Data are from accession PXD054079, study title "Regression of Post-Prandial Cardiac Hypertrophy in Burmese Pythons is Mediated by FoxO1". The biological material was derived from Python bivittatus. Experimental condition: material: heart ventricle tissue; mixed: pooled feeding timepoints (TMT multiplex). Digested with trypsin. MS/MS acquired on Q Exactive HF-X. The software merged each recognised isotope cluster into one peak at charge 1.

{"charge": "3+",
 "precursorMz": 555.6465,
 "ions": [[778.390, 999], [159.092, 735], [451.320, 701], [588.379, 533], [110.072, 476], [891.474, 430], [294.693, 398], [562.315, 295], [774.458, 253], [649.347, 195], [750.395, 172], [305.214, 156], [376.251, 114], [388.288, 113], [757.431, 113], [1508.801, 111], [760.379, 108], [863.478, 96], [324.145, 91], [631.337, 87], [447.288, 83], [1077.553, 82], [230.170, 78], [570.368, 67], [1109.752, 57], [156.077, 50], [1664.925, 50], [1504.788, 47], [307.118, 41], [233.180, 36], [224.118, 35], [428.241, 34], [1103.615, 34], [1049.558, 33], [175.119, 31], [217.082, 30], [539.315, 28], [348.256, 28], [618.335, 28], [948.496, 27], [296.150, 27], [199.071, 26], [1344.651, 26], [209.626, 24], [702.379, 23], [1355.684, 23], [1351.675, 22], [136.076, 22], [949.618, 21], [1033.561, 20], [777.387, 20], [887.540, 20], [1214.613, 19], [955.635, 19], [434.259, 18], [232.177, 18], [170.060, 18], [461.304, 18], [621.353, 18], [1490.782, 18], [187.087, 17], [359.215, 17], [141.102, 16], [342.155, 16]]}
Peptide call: (tmtpro)-AADSEIWHK(tmtpro) - 99%
PTMs: a TMTpro tag on the N-terminus and a TMTpro tag on K9; Theoretical neutral mass: 1663.9179 Da; Share of listed intensity explained: 86%; Bonds covered: 8 of 8; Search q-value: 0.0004; Observed mass: 1663.918 Da
Explained peaks: 451.320 y1 | 588.379 y2 | 294.693 y2^2 | 774.458 y3 | 887.540 y4 | 1103.615 y6 | 376.251 b1 | 447.288 b2 | 562.315 b3 | 649.347 b4 | 778.390 b5 | 891.474 b6 | 1077.553 b7 | 1214.613 b8 | 570.368 y2-H2O | 757.431 y3-NH3 | 631.337 b4-H2O | 760.379 b5-H2O | 348.256 a1 | 621.353 a4 | 750.395 a5 | 863.478 a6 | 1049.558 a7 | 1664.925 precursor | 199.071 int SE-H2O | 217.082 int SE | 296.150 int WH-CO | 324.145 int WH | 110.072 Imm-H | 159.092 Imm-W | 305.214 whole tag